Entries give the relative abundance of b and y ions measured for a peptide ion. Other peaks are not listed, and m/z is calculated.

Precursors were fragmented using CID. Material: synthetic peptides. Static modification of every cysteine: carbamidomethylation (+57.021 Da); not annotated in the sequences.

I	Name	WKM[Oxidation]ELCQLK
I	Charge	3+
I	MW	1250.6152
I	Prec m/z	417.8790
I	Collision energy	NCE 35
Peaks
548.286; 1000 "y4"
533.275; 660 "y8²⁺"
352.675; 250 "b5²⁺"
388.255; 130 "y3"
274.647; 80 "y4²⁺"
469.228; 80 "y7²⁺"
331.189; 70 "y5²⁺"
553.262; 70 "b8²⁺"
147.113; 60 "y1"
158.094; 60 "b2²⁺"
130.602; 50 "y2²⁺"
591.260; 50 "b4"
661.370; 50 "y5"
260.197; 40 "y2"
462.217; 40 "b3"
432.691; 30 "b6²⁺"
296.133; 20 "b4²⁺"
395.710; 20 "y6²⁺"
496.720; 20 "b7²⁺"
315.182; 10 "b2"
704.344; 10 "b5"

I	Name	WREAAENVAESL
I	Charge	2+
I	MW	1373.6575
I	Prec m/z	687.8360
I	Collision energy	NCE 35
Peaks
578.773; 1000 "b10²⁺"
956.458; 1000 "b8"
1027.496; 793 "b9"
1156.538; 770 "b10"
622.289; 759 "b11²⁺"
614.305; 425 "b5"
743.347; 310 "b6"
543.267; 276 "b4"
514.251; 253 "b9²⁺"
219.134; 207 "y2"
857.390; 172 "b7"
478.733; 161 "b8²⁺"
419.214; 138 "y4"
632.325; 138 "y6"
348.177; 115 "y3"
761.368; 92 "y7"
343.188; 80 "b2"
472.230; 80 "b3"
518.282; 80 "y5"
832.405; 69 "y8"
1032.484; 69 "y10"
594.796; 34 "y11²⁺"
903.442; 34 "y9"
429.199; 23 "b7²⁺"
1243.570; 23 "b11"
372.177; 11 "b6²⁺"

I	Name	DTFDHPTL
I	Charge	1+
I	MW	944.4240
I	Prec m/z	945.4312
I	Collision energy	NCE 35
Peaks
616.236; 1000 "b5"
830.404; 300 "y7"
814.337; 170 "b7"
713.289; 90 "b6"
467.261; 70 "y4"
729.357; 50 "y6"
330.202; 40 "y3"
582.288; 40 "y5"
479.177; 20 "b4"
364.150; 10 "b3"

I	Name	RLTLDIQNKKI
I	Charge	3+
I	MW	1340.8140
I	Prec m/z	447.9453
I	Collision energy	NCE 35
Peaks
372.242; 1000 "y6²⁺"
599.351; 680 "b5"
429.756; 440 "y7²⁺"
605.867; 350 "b10²⁺"
420.751; 200 "b7²⁺"
502.335; 80 "y4"
630.393; 80 "y5"
371.240; 70 "b3"
712.435; 70 "b6"
484.324; 60 "b4"
315.700; 40 "y5²⁺"
356.721; 40 "b6²⁺"
593.364; 40 "y10²⁺"
132.102; 30 "y1"
260.197; 30 "y2"
388.292; 30 "y3"
541.819; 30 "b9²⁺"
1082.632; 30 "b9"
242.666; 20 "b4²⁺"
270.192; 20 "b2"
300.179; 20 "b5²⁺"
840.494; 20 "b7"
954.537; 20 "b8"
743.477; 10 "y6"

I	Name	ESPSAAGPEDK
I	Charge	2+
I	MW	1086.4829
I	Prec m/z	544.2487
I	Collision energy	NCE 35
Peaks
436.211; 1000 "y9²⁺"
616.294; 400 "y6"
871.416; 120 "y9"
488.235; 90 "y4"
687.331; 80 "y7"
262.140; 60 "y2"
472.204; 30 "b5"
774.363; 30 "y8"
217.082; 20 "b2"
401.167; 20 "b4"
941.385; 10 "b10"